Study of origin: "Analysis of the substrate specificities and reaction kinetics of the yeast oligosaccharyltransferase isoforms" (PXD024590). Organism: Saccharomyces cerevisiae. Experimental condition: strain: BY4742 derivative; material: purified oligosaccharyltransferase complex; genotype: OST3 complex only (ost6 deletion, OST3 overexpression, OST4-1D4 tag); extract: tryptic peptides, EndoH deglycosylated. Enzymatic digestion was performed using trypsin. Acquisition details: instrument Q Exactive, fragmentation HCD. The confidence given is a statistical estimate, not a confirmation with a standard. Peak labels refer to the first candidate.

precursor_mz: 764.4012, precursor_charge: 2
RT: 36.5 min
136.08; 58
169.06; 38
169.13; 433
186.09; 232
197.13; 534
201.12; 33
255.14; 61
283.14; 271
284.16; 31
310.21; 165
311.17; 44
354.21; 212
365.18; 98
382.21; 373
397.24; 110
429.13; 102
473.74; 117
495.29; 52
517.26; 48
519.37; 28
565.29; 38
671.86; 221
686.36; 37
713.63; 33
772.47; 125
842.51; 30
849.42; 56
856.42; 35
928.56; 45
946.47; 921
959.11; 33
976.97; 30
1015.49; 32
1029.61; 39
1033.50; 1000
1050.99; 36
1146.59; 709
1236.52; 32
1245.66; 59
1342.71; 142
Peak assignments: y6+ 686.36; y7+ 849.42; y8+ 946.47; y8++ 473.74; y9+ 1033.50; y9++ 517.26; y10+ 1146.59; y11+ 1245.66; y12+ 1342.71; y12++ 671.86; b2+ 186.09; b3+ 283.14; b4+ 382.21; b5+ 495.29; y9-H2O+ 1015.49; b2-NH3+ 169.06; b4-NH3+ 365.18; b6-NH3+ 565.29; a3+ 255.14; a4+ 354.21; internal-PV-CO 169.13; internal-PV 197.13; internal-IS 201.12; internal-PVI 310.21; internal-NPV 311.17; internal-PVIS 397.24; imm(Y) 136.08
Ranking:
1. ANPVISPYSSSHLR | 0.99
Modified residues: none; Formula: C67H106N20O21; Monoisotopic mass: 1526.7841 Da; Explained intensity: 91%; Bond coverage: 7 of 13; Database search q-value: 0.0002; Order not shown by the fragments: A1-N2, S9-R14